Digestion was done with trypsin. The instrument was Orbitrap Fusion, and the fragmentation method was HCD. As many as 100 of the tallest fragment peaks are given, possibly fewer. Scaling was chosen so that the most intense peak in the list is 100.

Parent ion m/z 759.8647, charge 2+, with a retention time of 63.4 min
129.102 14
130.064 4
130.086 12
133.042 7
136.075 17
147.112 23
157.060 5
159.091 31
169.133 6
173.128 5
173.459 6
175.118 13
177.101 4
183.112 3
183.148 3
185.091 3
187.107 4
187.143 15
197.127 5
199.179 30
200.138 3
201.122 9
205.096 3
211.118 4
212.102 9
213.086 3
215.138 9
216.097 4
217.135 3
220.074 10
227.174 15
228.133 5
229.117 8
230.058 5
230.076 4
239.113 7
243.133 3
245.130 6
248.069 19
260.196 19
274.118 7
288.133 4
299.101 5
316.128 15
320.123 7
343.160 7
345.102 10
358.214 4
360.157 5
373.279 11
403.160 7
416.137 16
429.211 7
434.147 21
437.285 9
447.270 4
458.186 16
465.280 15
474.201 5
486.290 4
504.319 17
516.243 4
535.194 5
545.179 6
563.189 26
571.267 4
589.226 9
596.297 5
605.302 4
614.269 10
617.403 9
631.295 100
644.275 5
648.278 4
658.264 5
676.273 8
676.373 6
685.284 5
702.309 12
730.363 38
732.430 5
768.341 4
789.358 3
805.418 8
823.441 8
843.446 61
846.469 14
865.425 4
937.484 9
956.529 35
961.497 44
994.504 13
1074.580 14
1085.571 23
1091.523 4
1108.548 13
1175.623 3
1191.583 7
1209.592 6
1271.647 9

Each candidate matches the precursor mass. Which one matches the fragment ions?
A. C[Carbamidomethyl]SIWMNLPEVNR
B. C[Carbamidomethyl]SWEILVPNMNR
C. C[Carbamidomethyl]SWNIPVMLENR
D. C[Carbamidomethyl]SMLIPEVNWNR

Answer: B
Ion matches (b and y): 3 for A, 12 for B, 5 for C and 3 for D.

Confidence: 99%
Marked peaks: 175.12: y(1)+, 631.30: y(5)+, 730.36: y(6)+, 843.45: y(7)+, 956.53: y(8)+, 1085.57: y(9)+, 1271.65: y(10)+, 248.07: b(2)+, 434.15: b(3)+, 563.19: b(4)+, 676.27: b(5)+, 789.36: b(6)+, 614.27: y(5)-NH3+, 230.06: b(2)-H2O+, 416.14: b(3)-H2O+, 545.18: b(4)-H2O+, 658.26: b(5)-H2O+, 133.04: a(1)+, 220.07: a(2)+, 535.19: a(4)+, 648.28: a(5)+, 169.13: int. VP-CO, 197.13: int. VP, 199.18: int. IL-CO, 212.10: int. PN, 215.14: int. EI-CO, 227.17: int. IL, 243.13: int. EI, 274.12: int. SW, 288.13: int. WE-CO, 316.13: int. WE, 403.16: int. SWE, 429.21: int. WEI, 516.24: int. SWEI, 159.09: immonium W